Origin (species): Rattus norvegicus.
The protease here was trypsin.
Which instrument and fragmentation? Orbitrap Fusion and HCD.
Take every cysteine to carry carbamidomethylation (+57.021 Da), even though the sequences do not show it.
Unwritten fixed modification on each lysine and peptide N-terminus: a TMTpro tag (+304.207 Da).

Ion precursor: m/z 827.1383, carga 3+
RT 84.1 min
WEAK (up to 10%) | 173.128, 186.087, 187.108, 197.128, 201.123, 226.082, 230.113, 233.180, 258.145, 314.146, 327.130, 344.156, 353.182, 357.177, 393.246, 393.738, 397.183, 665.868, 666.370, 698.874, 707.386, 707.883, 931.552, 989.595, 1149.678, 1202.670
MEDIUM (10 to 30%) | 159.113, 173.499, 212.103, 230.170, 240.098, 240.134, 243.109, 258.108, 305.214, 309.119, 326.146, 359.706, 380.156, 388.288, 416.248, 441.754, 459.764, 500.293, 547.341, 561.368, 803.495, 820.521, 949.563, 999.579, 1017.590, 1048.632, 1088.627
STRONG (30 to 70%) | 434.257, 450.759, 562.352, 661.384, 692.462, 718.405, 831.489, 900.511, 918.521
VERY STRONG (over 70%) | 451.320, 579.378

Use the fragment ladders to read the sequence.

The uncharged mass of the precursor at m/z 827.1383 (3+) is 2478.393 Da.

The y ions, taken from the C-terminus, build up from water plus a proton (19.018):
y1 451.320: +432.302 = K(+304.21)
y2 579.378: +128.058 = Q
y3 692.462: +113.084 = L/I
y4 820.521: +128.059 = Q
y5 949.563: +129.042 = E
y6 1048.632: +99.069 = V
y7 1149.678: +101.046 = T
Gap from the last y ion to MH+: 1329.72 = an unassigned stretch

b series | from N-terminus | start H+ (1.007):
b1 434.257: +433.250 = E with the terminal +304.21
b2 547.341: +113.084 = L/I
b3 661.384: +114.043 = N
b4 718.405: +57.021 = G
b5 831.489: +113.084 = L/I
b6 918.521: +87.032 = S
b7 1017.590: +99.069 = V
b8 1088.627: +71.037 = A
b9 1202.670: +114.043 = N

Between the cleavages of b 1202.670 and y 1149.678, by the precursor mass: 128.06 = Q

Spectrum assigned to EINGISVANQTVEQLQK (calc. 2478.394 Da). The ladders do not distinguish L from I.

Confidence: 0.99
Identified fragments:
- SV-CO internal, 159.113
- IS-CO internal, 173.128
- AN internal, 186.087
- SV internal, 187.108
- IS internal, 201.123
- QT-H2O internal, 212.103
- QT internal, 230.113
- EQ-H2O internal, 240.098
- GIS-H2O internal, 240.134
- NQ internal, 243.109
- EQ internal, 258.108
- GIS internal, 258.145
- whole tag, 305.214
- ANQ internal, 314.146
- NQT-H2O internal, 326.146
- NQT internal, 344.156
- VEQ internal, 357.177
- b1, 434.257
- y1, 451.320
- b2, 547.341
- y2-H2O, 561.368
- y2-NH3, 562.352
- y2, 579.378
- b3, 661.384
- y3, 692.462
- b4, 718.405
- y4-NH3, 803.495
- y4, 820.521
- b5, 831.489
- b6-H2O, 900.511
- b6, 918.521
- y5-H2O, 931.552
- y5, 949.563
- a7, 989.595
- b7-H2O, 999.579
- b7, 1017.590
- y6, 1048.632
- b8, 1088.627
- y7, 1149.678
- b9, 1202.670